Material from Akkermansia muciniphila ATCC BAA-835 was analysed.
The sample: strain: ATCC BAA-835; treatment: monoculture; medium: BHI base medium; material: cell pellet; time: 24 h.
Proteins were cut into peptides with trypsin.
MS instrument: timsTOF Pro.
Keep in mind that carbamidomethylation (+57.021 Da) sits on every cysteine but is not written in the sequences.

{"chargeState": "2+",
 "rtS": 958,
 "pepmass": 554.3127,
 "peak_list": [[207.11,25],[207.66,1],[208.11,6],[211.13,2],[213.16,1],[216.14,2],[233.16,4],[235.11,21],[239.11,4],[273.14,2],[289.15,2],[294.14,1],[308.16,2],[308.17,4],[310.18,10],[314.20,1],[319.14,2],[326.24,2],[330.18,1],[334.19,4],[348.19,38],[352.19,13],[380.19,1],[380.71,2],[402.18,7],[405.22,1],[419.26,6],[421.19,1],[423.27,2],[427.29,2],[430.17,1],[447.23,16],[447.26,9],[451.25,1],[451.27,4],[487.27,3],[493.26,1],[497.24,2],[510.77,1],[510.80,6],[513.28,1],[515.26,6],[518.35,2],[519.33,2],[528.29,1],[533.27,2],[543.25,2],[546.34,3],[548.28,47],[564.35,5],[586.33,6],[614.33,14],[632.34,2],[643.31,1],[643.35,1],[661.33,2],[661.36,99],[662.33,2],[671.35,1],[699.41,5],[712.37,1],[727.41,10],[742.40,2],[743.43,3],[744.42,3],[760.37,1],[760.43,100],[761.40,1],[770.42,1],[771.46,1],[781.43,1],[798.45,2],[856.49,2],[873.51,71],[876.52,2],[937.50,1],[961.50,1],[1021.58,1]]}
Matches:
* SFLVITHYK 99%
PTMs: none
Monoisotopic mass: 1106.6124 Da
Mass error: -1.4 ppm
Matched intensity: 80%
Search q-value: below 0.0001
From protein: FeS assembly ATPase SufC (Amuc_0487, B2UNV5)
Location: 196-204
Species: Akkermansia muciniphila
Order taken from the database: none
Fragment ions: y2 310.18, y3 447.23, y4 548.28, y5 661.36, y6 760.43, y7 873.51, y8 2+ 510.80, b2 235.11, b3 348.19, b4 447.26, b7 798.45, b8 961.50, y5-H2O 643.35, y7-NH3 856.49, b3-H2O 330.18, a2 207.11, a4 419.26, int. LV 213.16, int. TH 239.11, int. VIT 314.20, int. ITH-H2O 334.19, int. ITH 352.19, int. THY 402.18, int. LVIT 427.29, int. VITH 451.27, int. ITHY 515.26